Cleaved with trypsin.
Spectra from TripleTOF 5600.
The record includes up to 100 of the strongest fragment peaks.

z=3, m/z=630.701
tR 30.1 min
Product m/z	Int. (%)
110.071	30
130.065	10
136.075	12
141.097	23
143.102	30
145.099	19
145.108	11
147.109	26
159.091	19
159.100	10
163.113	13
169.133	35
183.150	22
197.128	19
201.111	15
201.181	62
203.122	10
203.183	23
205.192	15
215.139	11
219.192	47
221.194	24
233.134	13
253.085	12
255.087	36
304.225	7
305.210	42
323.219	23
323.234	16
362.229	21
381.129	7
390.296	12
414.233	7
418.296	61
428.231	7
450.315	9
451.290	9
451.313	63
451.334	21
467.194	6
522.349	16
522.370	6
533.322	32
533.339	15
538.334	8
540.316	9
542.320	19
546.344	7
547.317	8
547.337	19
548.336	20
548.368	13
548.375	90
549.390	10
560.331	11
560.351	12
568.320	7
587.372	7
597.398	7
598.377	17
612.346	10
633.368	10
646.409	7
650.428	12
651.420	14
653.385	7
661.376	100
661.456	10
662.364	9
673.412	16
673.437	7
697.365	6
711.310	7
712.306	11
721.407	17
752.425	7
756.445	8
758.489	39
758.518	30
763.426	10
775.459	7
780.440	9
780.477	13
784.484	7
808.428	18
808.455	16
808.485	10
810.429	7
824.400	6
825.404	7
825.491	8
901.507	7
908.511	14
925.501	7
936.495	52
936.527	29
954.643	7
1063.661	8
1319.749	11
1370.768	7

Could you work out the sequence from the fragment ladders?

Taking the precursor at m/z 630.701 with its charge of 3+, we get a neutral mass of 1889.081 Da.

y ions in order from the C-terminus, measured from water plus a proton (19.018):
y1 451.313: +432.295 = K(+304.21)
y2 548.368: +97.055 = P
y3 661.456: +113.088 = L/I
y4 758.518: +97.062 = P
y6 954.643: +196.125 = perhaps P + V (order unknown)
MH+ minus the last y ion: 935.45 = a gap of unknown composition

b series | from N-terminus | start H+ (1.007):
b1 418.296: +417.289 = L/I with the terminal +304.21
b2 547.337: +129.041 = E
b3 661.376: +114.039 = N
b4 808.455: +147.079 = F
b5 936.495: +128.040 = Q

Combined: (itraq8)-LENFQ[196.125 Da]PLPK(itraq8). These steps give only the mass of each gap. Leu and Ile weigh the same, so both are written L.

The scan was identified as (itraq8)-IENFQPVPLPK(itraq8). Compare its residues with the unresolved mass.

196.125 = PV (calculated 196.121)
Calculated mass 1889.124 Da; observed 1889.081 Da.

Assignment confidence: 0.99
Fragment matches: [(305.210, "whole tag"), (390.296, "a1"), (418.296, "b1"), (451.313, "y1"), (533.339, "y7-NH3^2"), (547.337, "b2"), (548.368, "y2"), (661.376, "b3"), (661.456, "y3"), (758.518, "y4"), (808.455, "b4"), (908.511, "a5"), (936.495, "b5"), (954.643, "y6")]